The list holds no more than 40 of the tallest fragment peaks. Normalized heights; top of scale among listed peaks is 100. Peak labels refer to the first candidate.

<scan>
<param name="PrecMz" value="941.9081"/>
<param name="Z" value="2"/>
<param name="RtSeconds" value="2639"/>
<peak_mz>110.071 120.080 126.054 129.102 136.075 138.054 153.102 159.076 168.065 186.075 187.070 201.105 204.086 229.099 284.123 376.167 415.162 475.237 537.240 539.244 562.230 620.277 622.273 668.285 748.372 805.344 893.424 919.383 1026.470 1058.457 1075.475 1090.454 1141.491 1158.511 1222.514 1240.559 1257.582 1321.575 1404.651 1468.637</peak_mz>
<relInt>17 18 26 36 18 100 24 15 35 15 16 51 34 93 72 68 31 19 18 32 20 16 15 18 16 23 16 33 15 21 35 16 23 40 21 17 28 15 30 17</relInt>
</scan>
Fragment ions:
ion	m/z
y4	539.244
y5 +E	668.285
y6 +H	805.344
y7 +N	919.383
y9 +GV	1075.475
y10 +M[Oxidation]	1222.514
y11 +V	1321.575
y12 +F	1468.637
b2 +DA	187.070
b3 +P	284.123
b4 +M	415.162
b5 +F	562.230
y9-NH3	1058.457
y10-CH4SO	1158.511
y11-CH4SO	1257.582
y12-CH4SO	1404.651
a2	159.076
int. PMF	376.167
int. PMFV	475.237
int. PMFVM[Oxidation]	622.273
imm. H	110.071
imm. F	120.080
imm. Y	136.075
Proposed sequence: DAPMFVM[Oxidation]GVNHEKYDN
P(correct): 0.99
Mods: oxidation on M7
Elemental formula: C81H119N21O27S2
Monoisotopic mass: 1881.8026 Da
Explained intensity: 53%
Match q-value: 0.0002
From protein: Glyceraldehyde-3-phosphate dehydrogenase (GAPDH, P04406)
Position in protein: 127-142
Observed mass: 1881.802 Da

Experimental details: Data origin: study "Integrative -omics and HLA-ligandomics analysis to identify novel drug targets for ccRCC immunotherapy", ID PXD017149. Source species: Homo sapiens. HLA ligandomics of clear cell renal cell carcinoma tumors, paired non-tumor kidney tissue and benign tissues was used to find tumor-exclusive HLA-presented peptides. These were intersected with ccRCC-enriched pathway genes from transcriptomics to propose immunotherapy targets. Sample conditions: material: tumor tissue; clinical group: clear cell renal cell carcinoma; extract: HLA class II peptides (Tü39 and L243 immunoprecipitation). Was there a digestion step? No, the peptides were measured without protease treatment. The spectra come from LTQ Orbitrap, and fragmentation was by HCD.